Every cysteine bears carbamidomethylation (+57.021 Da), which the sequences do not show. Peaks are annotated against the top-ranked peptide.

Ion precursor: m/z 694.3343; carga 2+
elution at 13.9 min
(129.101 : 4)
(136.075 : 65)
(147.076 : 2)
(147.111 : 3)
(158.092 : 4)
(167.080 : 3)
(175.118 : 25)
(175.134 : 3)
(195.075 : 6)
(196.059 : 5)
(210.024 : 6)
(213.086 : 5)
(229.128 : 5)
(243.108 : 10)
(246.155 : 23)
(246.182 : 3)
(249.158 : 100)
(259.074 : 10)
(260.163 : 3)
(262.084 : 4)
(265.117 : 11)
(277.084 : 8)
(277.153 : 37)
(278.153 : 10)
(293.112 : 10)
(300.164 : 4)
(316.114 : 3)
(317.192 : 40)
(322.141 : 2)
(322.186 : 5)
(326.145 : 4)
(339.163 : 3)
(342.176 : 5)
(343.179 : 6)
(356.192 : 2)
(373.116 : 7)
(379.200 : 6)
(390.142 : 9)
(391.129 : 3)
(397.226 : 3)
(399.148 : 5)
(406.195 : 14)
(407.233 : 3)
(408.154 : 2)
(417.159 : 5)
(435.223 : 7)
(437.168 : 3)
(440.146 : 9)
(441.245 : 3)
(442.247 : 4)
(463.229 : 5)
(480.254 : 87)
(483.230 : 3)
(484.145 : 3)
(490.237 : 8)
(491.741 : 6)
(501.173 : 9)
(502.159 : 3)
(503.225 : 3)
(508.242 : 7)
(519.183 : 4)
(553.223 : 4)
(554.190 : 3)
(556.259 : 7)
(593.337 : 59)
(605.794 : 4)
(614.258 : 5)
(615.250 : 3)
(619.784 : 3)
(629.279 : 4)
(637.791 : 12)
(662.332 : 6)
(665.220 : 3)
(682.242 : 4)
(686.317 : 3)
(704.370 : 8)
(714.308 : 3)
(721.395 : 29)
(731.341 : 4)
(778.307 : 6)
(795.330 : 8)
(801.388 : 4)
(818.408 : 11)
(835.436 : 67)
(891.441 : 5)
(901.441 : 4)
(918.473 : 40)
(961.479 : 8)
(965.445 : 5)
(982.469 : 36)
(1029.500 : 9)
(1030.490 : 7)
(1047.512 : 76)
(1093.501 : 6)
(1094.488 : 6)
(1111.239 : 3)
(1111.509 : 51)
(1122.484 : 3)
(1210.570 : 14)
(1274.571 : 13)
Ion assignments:
136.075: Imm-Y
158.092: y1-NH3
175.118: y1
229.128: y2-NH3
243.108: int(NQ)
246.155: y2
249.158: a2
259.074: int(EM(ox)-H2O)
262.084: int(M(ox)N)
265.117: int(YE-CO)
277.084: int(EM(ox))
277.153: b2
293.112: int(YE)
300.164: y3-NH3
317.192: y3
356.192: int(NQI)
373.116: int(EM(ox)N-H2O)
390.142: int(M(ox)NQ)
391.129: int(EM(ox)N)
406.195: b3
440.146: int(YEM(ox))
463.229: y4-NH3
480.254: y4
483.230: y8-NH3^2
491.741: y8^2
503.225: int(M(ox)NQI)
519.183: int(EM(ox)NQ)
554.190: int(YEM(ox)N)
556.259: y9^2
593.337: y5
605.794: y10-CH4SO^2
629.279: y10-NH3^2
637.791: y10^2
662.332: precursor-CH4SO^2
704.370: y6-NH3
721.395: y6
778.307: b6-NH3
795.330: b6
818.408: y7-NH3
835.436: y7
918.473: y8-CH4SO
965.445: y8-NH3
982.469: y8
1047.512: y9-CH4SO
1093.501: y9-H2O
1094.488: y9-NH3
1111.509: y9
1210.570: y10-CH4SO
1274.571: y10
Hits:
1. IYEM(ox)NQIYAAR, very strong
Modified residues: oxidation on M4
Molecular formula: C61H94N16O19S
Theoretical neutral mass: 1386.6602 Da
Error: -4.4 ppm
Intensity explained: 82%
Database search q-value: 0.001
Neutral mass: 1386.654 Da
Peptide ends: one end was not made by the enzyme
Order not shown by the fragments: none

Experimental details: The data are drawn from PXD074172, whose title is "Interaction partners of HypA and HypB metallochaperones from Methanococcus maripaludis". The sample derives from Methanococcus maripaludis. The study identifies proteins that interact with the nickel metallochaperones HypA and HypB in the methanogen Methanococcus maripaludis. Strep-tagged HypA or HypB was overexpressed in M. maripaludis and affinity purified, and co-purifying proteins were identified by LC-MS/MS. Recorded for this sample: material: Strep-Tactin affinity-purified protein complexes. Proteolytic enzyme: trypsin. Acquisition instrument: Orbitrap Fusion Lumos.